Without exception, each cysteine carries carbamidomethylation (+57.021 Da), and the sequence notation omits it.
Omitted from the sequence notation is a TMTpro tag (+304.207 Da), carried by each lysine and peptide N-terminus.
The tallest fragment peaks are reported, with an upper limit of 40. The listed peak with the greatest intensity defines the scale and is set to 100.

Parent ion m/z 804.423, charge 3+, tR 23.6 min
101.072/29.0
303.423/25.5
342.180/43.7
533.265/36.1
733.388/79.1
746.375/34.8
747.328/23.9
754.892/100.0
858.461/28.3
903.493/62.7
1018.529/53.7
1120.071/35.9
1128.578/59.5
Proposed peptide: RQSSVTSQSQDVASLSSPSR
Certainty: toss-up
Assigned peaks: 101.072: Q immonium, 342.180: y3-NH3, 533.265: y5, 733.388: y7, 746.375: b11-NH3++, 754.892: b11++, 903.493: y9, 1018.529: y10, 1128.578: y11-H2O

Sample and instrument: Origin (species): Mus musculus. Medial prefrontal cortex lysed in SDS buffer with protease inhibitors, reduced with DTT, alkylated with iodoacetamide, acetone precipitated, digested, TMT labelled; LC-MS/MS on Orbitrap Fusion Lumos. Sample details: material: medial prefrontal cortex. The digest was prepared with trypsin. Note that the instrument was Orbitrap Fusion Lumos.